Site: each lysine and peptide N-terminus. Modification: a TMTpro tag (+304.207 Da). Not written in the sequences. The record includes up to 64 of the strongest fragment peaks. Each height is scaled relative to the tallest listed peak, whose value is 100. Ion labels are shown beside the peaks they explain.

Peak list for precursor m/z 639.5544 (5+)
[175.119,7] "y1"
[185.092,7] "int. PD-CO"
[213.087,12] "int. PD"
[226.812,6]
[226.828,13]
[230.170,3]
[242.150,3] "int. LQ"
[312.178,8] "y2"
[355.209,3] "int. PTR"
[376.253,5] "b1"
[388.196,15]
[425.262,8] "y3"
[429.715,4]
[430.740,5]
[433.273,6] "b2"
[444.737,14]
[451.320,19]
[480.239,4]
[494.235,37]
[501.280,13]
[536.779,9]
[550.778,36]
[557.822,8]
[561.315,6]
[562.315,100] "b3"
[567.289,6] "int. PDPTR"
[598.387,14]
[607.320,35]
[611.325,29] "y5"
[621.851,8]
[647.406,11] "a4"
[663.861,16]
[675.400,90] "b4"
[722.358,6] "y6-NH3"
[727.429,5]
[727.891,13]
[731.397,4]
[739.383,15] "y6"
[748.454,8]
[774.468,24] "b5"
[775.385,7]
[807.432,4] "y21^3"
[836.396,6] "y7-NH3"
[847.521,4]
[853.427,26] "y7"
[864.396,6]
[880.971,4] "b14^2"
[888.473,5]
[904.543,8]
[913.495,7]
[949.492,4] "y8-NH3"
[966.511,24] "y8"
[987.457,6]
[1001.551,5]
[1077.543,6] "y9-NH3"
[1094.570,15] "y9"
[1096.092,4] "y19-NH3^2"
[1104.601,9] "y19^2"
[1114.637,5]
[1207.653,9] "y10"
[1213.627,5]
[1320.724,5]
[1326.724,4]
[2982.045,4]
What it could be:
* AGEIVPDPTRPGHEILLQLNQGEIHR - almost certain
Elemental formula: C134[13C]7H230N40[15N]2O42; Mass error: +0.9 ppm; Share of listed intensity explained: 55%; Bond coverage: 16 of 25; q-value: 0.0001; Protein: Predicted permease YjgP/YjgQ family (Bd2471, Q6MKD0); Taxon: Bdellovibrio bacteriovorus; Measured neutral mass: 3192.736 Da
Probable co-eluting peptide: VISGSVGVGEEFK, charge 3, m/z 639.37; its peaks: 451.32 -> y1; 598.39 -> y2; 727.43 -> y3; 748.45 -> b5; 847.52 -> b6; 904.54 -> b7; 913.50 -> y5

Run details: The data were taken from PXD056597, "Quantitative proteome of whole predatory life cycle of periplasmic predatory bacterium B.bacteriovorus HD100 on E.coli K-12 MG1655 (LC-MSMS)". Source species: Bdellovibrio bacteriovorus HD100. Sample conditions: strain: HD100 and K-12 MG1655; material: cell pellet; genotype: wild type; medium: Ca/HEPES buffer. Protein cleavage by trypsin. The spectra were recorded on Orbitrap Fusion Lumos.